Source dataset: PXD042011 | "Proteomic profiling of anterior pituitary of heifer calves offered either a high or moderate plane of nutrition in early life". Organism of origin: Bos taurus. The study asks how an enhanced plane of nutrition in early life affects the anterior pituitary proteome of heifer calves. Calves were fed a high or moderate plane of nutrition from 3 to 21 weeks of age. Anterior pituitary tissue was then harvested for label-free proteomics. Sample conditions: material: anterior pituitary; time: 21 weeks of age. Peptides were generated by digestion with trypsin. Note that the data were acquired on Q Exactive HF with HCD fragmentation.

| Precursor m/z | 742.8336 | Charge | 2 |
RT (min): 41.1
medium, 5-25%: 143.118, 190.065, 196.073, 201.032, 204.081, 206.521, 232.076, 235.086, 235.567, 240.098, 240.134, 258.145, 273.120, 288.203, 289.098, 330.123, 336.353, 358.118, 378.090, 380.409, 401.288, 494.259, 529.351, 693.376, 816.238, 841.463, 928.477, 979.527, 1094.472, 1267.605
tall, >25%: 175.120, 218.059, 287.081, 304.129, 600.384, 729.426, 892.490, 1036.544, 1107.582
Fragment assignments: 175.120 is y1 +R, 288.203 is y2 +L, 401.288 is y3 +L, 529.351 is y4 +Q, 600.384 is y5 +A, 729.426 is y6 +E, 892.490 is y7 +Y, 979.527 is y8 +S, 1036.544 is y9 +G, 1107.582 is y10 +A, 1267.605 is y11 +C[+57.0215], 218.059 is b2 +GC[+57.0215], 378.090 is b3 +C[+57.0215], 190.065 is a2, 204.081 is internal C[+57.0215]A-CO, 232.076 is internal C[+57.0215]A, 289.098 is internal C[+57.0215]AG
Hits:
* GC[+57.0215]C[+57.0215]AGSYEAQLLR - very high
Elemental formula: C60H97N19O21S2 | Calculated mass: 1483.6548 Da | Share of listed intensity explained: 60% | Cleavages seen: 11 of 12 | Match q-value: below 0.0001 | Source protein: Pyrroline-5-carboxylate reductase 3 (PYCR3, Q58D08) | Protein positions: 143-155 | Species: Bos taurus | Measured neutral mass: 1483.653 Da | Stretches of unproven order: G1-C2